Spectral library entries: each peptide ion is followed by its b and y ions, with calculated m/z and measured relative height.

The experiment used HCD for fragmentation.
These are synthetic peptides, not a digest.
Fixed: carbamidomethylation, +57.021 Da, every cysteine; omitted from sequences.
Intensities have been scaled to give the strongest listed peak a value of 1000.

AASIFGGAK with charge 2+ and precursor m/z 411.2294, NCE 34
(143.081 359) = b2
(147.113 172) = y1
(218.150 113) = y2
(230.114 87) = b3
(240.134 21) = y5(2+)
(275.171 191) = y3
(296.676 9) = y6(2+)
(332.193 506) = y4
(340.192 4) = y7(2+)
(479.261 1000) = y5
(592.345 172) = y6
(679.377 524) = y7
(750.414 103) = y8

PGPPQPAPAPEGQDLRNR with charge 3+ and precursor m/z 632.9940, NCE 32
(155.081 240) = b2
(175.119 27) = y1
(252.134 93) = b3
(279.677 93) = y4(2+)
(337.191 13) = y5(2+)
(349.187 27) = b4
(429.731 67) = y7(2+)
(477.246 107) = b5
(542.778 67) = y9(2+)
(558.347 40) = y4
(578.297 13) = y10(2+)
(626.823 187) = y11(2+)
(662.342 67) = y12(2+)
(710.868 1000) = y13(2+)
(774.898 67) = y14(2+)
(823.424 627) = y15(2+)
(858.454 13) = y7
(871.950 40) = y16(2+)
(900.461 107) = y17(2+)

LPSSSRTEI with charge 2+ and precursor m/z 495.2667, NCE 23
(132.102 20) = y1
(211.144 80) = b2
(298.176 20) = b3
(385.208 20) = b4
(390.198 20) = y7(2+)
(429.719 80) = b8(2+)
(438.725 1000) = y8(2+)
(605.325 30) = y5
(692.357 40) = y6
(779.389 220) = y7
(858.432 20) = b8
(876.442 120) = y8

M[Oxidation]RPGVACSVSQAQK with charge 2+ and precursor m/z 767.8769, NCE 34
(147.113 896) = y1
(275.171 733) = y2
(304.144 581) = b2
(346.208 1000) = y3
(474.267 359) = y4
(557.286 295) = b5
(561.299 974) = y5
(628.324 353) = b6
(747.400 174) = y7

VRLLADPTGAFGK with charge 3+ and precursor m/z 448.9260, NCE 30
(147.113 240) = y1
(204.134 220) = y2
(240.134 30) = y5(2+)
(256.177 60) = b2
(334.708 30) = b6(2+)
(339.184 350) = y7(2+)
(351.203 180) = y3
(369.261 110) = b3
(422.240 50) = y4
(479.261 420) = y5
(482.345 330) = b4
(553.382 300) = b5
(580.309 320) = y6
(668.409 1000) = b6
(677.362 200) = y7
(863.426 20) = y9

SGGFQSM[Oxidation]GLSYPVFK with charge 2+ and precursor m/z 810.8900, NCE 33
(145.061 49) = b2
(147.113 242) = y1
(202.082 217) = b3
(294.181 481) = y2
(349.151 155) = b4
(393.250 128) = y3
(477.209 71) = b5
(490.302 1000) = y4
(653.366 140) = y5
(740.398 285) = y6
(853.482 73) = y7
(910.503 283) = y8
(1057.539 95) = y9
(1131.478 14) = b11
(1144.571 256) = y10
(1272.629 60) = y11

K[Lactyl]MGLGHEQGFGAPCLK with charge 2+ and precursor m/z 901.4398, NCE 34
(147.113 601) = y1
(260.197 512) = y2
(332.164 216) = b2
(389.185 962) = b3
(645.339 246) = y6
(650.809 354) = y12(2+)
(696.350 366) = b6
(792.407 378) = y7
(825.392 318) = b7
(849.429 197) = y8
(953.451 310) = b8
(1010.472 326) = b9
(1157.541 330) = b10
(1214.562 394) = b11
(1285.599 1000) = b12
(1300.610 193) = y12

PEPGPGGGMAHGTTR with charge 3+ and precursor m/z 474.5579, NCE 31
(175.119 60) = y1
(227.103 390) = b2
(276.167 10) = y2
(286.151 70) = y5(2+)
(321.670 20) = y6(2+)
(377.214 30) = y3
(381.177 20) = b4
(415.701 20) = y8(2+)
(434.236 180) = y4
(444.211 80) = y9(2+)
(472.722 160) = y10(2+)
(478.230 10) = b5
(521.248 860) = y11(2+)
(549.759 680) = y12(2+)
(571.295 180) = y5
(598.285 1000) = y13(2+)
(642.332 100) = y6
(649.294 10) = b8
(773.372 30) = y7
(830.394 40) = y8
(887.415 50) = y9
(944.437 80) = y10
(1041.489 30) = y11
(1098.511 60) = y12

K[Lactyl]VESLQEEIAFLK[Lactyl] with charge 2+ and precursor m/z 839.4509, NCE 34
(300.192 720) = b2
(429.234 462) = b3
(516.266 106) = b4
(629.350 87) = b5
(757.409 59) = b6
(921.493 279) = y7
(1049.551 371) = y8
(1162.635 260) = y9
(1249.667 500) = y10
(1378.710 1000) = y11
(1477.778 188) = y12

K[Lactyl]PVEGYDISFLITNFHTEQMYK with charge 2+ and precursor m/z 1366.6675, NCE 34
(147.113 98) = y1
(298.176 301) = b2
(310.176 61) = y2
(397.245 1000) = b3
(441.217 49) = y3
(526.287 273) = b4
(569.275 68) = y4
(583.309 127) = b5
(698.318 111) = y5
(746.372 147) = b6
(799.365 201) = y6
(861.399 271) = b7
(936.424 237) = y7
(1061.515 74) = b9
(1083.493 130) = y8
(1197.536 117) = y9
(1298.583 338) = y10
(1411.667 192) = y11
(1524.752 119) = y12
(1671.820 62) = y13
(1758.852 66) = y14